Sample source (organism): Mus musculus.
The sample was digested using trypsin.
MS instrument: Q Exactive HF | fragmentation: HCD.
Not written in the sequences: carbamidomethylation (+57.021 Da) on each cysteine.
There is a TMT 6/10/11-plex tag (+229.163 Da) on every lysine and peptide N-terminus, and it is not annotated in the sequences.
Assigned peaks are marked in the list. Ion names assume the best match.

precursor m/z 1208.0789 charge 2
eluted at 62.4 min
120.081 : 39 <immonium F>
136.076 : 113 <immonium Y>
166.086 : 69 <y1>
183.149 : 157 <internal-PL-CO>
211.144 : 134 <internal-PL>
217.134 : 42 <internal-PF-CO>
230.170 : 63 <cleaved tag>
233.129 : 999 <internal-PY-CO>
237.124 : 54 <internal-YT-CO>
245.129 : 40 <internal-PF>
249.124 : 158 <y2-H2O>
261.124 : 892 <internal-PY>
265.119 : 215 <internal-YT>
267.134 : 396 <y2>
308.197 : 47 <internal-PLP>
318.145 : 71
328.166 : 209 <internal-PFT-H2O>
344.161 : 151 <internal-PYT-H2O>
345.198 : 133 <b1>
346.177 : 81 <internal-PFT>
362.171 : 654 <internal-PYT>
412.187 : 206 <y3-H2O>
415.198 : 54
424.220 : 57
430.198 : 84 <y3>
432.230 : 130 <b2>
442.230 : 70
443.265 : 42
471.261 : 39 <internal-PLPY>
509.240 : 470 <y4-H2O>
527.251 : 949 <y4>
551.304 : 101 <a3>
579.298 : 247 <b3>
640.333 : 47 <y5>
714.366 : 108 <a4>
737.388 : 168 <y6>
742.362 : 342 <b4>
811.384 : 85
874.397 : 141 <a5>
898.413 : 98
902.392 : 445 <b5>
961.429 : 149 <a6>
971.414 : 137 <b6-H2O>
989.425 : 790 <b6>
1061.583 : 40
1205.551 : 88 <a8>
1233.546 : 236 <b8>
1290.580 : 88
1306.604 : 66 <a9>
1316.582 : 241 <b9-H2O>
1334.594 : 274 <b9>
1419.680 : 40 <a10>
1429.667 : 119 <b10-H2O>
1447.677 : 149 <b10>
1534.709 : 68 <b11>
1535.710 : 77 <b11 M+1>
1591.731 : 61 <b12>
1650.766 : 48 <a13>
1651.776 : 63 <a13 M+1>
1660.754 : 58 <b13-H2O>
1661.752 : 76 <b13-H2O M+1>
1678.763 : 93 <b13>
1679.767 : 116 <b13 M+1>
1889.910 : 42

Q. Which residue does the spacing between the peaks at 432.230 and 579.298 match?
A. Observed difference: 147.068. Matching residue: phenylalanine (F). Residue mass: 147.068.

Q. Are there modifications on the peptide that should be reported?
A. Modifications to report: none.

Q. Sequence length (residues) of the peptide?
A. The peptide has 19 residues.

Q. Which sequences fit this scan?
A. DSFYCSPFTISGSPLPYTF
Match probability: 0.99
Alternative assignments: none close

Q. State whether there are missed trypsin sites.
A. No missed cleavages.